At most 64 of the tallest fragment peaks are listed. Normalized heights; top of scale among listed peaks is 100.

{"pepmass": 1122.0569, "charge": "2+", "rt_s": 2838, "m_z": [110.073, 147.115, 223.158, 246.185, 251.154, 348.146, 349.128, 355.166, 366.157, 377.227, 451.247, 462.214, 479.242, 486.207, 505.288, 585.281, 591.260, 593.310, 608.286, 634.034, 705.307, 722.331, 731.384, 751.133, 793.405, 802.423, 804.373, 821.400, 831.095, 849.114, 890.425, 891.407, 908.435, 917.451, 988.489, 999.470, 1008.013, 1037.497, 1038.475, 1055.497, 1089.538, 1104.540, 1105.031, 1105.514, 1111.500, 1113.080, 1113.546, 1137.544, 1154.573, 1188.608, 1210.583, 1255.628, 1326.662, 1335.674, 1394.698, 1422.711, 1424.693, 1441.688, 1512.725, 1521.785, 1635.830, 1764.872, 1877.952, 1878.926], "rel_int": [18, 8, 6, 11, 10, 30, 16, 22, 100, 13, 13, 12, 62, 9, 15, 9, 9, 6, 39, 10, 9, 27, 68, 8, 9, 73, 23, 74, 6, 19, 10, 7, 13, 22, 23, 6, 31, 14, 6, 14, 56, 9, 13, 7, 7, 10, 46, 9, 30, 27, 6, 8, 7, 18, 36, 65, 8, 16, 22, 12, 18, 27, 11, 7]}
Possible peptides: {"NNHIENVSFVTADAPEQMVK": "firm"}
Elemental formula: C96H151N27O33S
Calculated mass: 2242.0688 Da
Precursor error: +13.6 ppm
Share of listed intensity explained: 89%
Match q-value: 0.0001
Observed mass: 2242.099 Da
Stretches of unproven order: P15-E16
Annotation: 147.115 -> y(1) | 246.185 -> y(2) | 377.227 -> y(3) | 505.288 -> y(4) | 731.384 -> y(6) | 802.423 -> y(7) | 917.451 -> y(8) | 988.489 -> y(9) | 1089.538 -> y(10) | 1188.608 -> y(11) | 1335.674 -> y(12) | 1422.711 -> y(13) | 1521.785 -> y(14) | 1635.830 -> y(15) | 1764.872 -> y(16) | 1877.952 -> y(17) | 1008.013 -> y(18)^2 | 366.157 -> b(3) | 479.242 -> b(4) | 608.286 -> b(5) | 722.331 -> b(6) | 821.400 -> b(7) | 908.435 -> b(8) | 1055.497 -> b(9) | 1154.573 -> b(10) | 1255.628 -> b(11) | 1326.662 -> b(12) | 1441.688 -> b(13) | 1512.725 -> b(14) | 999.470 -> b(18)^2 | 348.146 -> b(3)-18 | 349.128 -> b(3)-17 | 462.214 -> b(4)-17 | 591.260 -> b(5)-17 | 705.307 -> b(6)-17 | 804.373 -> b(7)-17 | 890.425 -> b(8)-18 | 891.407 -> b(8)-17 | 1037.497 -> b(9)-18 | 1038.475 -> b(9)-17 | 1137.544 -> b(10)-17 | 451.247 -> a(4) | 793.405 -> a(7) | 1113.546 -> precursor-17^2 | 223.158 -> HI-28 internal | 251.154 -> HI internal | 355.166 -> PEQ internal | 486.207 -> PEQM internal | 585.281 -> PEQMV internal | 110.073 -> imm H

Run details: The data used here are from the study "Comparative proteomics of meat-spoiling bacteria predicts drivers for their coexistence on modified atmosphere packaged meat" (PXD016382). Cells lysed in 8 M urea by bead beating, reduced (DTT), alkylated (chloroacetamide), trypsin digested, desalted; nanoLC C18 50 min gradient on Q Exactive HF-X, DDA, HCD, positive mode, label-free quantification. Digestion was done with trypsin. Spectra were acquired by HCD fragmentation; the instrument was Q Exactive HF-X.